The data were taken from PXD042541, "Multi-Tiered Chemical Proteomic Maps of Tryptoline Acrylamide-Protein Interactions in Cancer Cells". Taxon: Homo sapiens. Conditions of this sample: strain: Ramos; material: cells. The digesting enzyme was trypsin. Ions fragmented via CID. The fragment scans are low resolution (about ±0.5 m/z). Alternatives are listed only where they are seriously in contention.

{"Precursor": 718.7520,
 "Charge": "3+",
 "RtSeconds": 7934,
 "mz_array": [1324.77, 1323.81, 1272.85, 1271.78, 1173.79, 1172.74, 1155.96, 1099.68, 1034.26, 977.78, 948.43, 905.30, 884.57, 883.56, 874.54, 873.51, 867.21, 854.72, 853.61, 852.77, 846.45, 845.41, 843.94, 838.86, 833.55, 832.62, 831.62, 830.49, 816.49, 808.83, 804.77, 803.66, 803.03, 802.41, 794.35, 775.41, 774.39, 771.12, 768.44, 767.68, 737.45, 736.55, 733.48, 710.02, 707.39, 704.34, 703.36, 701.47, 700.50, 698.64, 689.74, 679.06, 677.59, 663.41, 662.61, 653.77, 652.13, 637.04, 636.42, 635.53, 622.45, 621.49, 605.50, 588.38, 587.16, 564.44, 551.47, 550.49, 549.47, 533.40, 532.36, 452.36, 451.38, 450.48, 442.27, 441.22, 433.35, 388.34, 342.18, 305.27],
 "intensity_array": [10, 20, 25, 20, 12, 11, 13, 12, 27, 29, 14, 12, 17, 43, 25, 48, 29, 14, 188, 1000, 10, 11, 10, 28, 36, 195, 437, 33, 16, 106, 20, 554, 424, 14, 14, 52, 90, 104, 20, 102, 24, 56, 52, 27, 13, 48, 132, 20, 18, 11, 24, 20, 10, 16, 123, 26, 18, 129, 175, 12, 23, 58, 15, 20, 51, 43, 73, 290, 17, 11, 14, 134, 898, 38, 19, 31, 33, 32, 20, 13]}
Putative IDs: {"(tmtpro)-QATLIPDEVFDAVK(tmtpro)": "99%"}
Modified residues: a TMTpro tag on the N-terminus and a TMTpro tag on K14 | Mass error: +5.2 ppm | Explained intensity: 62% | Cleavages seen: 7 of 13 | Taxon: Homo sapiens | Observed mass: 2153.234 Da | Order not shown by the fragments: Q1-I5, P6-E8
Peak identities: 451.38 y1 +K(tmtpro), 550.49 y2 +V, 621.49 y3 +A, 736.55 y4 +D, 883.56 y5 +F, 1323.81 y9, 662.61 y9^2+, 831.62 b5, 1172.74 b8 +PDE, 1271.78 b9 +V, 636.42 b9^2+, 767.68 b11^2+ +FD, 803.03 b12^2+ +A, 852.77 b13^2+ +V, 452.36 y1 M+1, 551.47 y2 M+1, 622.45 y3 M+1, 737.45 y4 M+1, 832.62 b5 M+1, 884.57 y5 M+1, 1324.77 y9 M+1